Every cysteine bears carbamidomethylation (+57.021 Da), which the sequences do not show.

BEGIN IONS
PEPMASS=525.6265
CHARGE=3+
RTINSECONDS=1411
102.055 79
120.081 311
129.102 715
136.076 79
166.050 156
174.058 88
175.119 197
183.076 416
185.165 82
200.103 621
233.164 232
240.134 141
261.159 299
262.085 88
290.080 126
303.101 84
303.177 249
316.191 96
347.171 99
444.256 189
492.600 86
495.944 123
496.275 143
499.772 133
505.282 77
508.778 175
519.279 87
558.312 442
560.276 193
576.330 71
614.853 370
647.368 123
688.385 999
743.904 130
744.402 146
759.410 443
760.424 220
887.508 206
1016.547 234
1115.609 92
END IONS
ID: AQFLVEKAKQEQR (almost certain)
Chemical formula: C69H115N21O21
Explained intensity: 57%
Source protein: Prohibitin-2 (PHB2, Q99623)
Location: 210-222
Neutral mass: 1573.858 Da
Annotated peaks: b2 (200.103), y6 (759.410), y9^2 (558.312), b2-NH3 (183.076), y10^2 (614.853), imm F (120.081), FL internal (261.159), y2 (303.177), y8 (1016.547), FL-CO internal (233.164), y1 (175.119), y4 (560.276), b8^2 (444.256), y8^2 (508.778), y12-NH3^2 isotope (744.402), y8-H2O^2 (499.772), y12-NH3^2 (743.904), b3 (347.171), y9 (1115.609), imm E (102.055)

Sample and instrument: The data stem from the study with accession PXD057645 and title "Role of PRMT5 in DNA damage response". The sample derives from Homo sapiens. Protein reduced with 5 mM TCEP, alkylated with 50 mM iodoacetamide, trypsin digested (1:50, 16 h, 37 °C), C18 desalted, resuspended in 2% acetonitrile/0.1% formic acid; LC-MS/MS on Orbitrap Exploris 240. Cleavage enzyme: trypsin. Data were collected with HCD fragmentation on Orbitrap Exploris 240.